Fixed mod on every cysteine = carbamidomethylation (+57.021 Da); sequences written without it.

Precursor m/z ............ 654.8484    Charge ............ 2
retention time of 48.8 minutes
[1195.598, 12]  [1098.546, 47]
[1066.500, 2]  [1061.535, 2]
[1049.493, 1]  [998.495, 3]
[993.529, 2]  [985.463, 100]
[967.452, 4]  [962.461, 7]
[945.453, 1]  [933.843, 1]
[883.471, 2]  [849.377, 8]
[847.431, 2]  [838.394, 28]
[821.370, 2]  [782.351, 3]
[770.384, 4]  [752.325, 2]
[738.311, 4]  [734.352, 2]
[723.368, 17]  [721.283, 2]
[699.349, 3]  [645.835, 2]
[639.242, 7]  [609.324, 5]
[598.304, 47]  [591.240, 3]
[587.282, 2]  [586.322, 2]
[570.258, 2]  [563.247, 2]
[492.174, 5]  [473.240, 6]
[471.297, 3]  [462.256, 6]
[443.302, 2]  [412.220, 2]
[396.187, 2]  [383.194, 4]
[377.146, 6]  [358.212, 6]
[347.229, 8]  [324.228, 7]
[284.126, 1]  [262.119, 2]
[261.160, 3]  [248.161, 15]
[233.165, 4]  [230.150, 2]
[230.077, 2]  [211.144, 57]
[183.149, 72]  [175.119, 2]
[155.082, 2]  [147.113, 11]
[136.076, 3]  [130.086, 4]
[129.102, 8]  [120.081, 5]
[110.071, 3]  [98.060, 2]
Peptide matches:
1) LPIFDNFDVTK (very likely, 90%)
PTMs: none
Molecular formula: C62H93N13O18
Calculated monoisotopic mass: 1307.6762 Da
Precursor error: +4.7 ppm
Bonds covered: 10 of 10
Neutral mass: 1307.682 Da
Peak labels:
147.11	y1
248.16	y2
347.23	y3
462.26	y4
609.32	y5
723.37	y6
838.39	y7
985.46	y8
1098.55	y9
1195.60	y10
598.30	y10²⁺
211.14	b2
324.23	b3
471.30	b4
586.32	b5
847.43	b7
962.46	b8
1061.54	b9
129.10	y1-H2O
130.09	y1-NH3
230.15	y2-H2O
821.37	y7-NH3
967.45	y8-H2O
183.15	a2
443.30	a4
645.84	precursor-H2O²⁺
230.08	internal DN
233.17	internal IF-CO
261.16	internal IF
262.12	internal NF
358.21	internal PIF
377.15	internal FDN
473.24	internal PIFD
492.17	internal DNFD
587.28	internal PIFDN
734.35	internal PIFDNF
120.08	immonium F

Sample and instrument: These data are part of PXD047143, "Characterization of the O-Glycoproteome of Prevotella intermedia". Sample organism: Prevotella intermedia ATCC 25611 = DSM 20706. Conditions of this sample: strain: ATCC 25611. The digesting enzyme was trypsin. For these measurements the instrument was Orbitrap Fusion Lumos.